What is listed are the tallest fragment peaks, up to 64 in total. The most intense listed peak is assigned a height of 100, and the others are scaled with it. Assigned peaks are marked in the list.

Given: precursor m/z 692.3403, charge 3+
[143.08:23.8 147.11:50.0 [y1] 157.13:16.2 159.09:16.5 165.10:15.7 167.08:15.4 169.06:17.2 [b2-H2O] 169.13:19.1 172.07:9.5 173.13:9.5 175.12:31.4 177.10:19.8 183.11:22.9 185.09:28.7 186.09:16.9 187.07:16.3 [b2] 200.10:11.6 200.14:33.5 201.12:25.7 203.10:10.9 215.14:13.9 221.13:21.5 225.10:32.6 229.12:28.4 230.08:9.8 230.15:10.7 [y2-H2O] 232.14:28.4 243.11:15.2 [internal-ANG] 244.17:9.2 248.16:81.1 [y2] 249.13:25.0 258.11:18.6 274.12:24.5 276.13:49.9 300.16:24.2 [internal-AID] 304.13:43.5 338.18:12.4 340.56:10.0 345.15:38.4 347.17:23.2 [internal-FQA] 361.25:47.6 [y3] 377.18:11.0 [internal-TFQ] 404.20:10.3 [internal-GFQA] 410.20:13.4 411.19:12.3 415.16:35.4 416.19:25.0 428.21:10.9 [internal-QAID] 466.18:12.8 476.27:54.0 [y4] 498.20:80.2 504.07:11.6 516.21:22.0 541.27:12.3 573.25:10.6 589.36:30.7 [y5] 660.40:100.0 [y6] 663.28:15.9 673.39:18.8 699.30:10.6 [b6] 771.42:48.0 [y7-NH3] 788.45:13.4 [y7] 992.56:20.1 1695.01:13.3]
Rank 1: EGYTTFQAANGFQAIDITK (0.99)
Theoretical neutral mass: 2074.0007 Da | Matched intensity: 37% | Bonds covered: 9 of 18 | Protein's organism: Priestia megaterium | Measured neutral mass: 2073.999 Da | Order not shown by the fragments: E1-G2, Y3-F6, Q7-F12

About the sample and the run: The sample derives from Priestia megaterium NBRC 15308 = ATCC 14581. Sample details: strain: NBRC 15308 (ATCC 14581). The peptides come from proteins digested with trypsin. Instrument of acquisition: Q Exactive.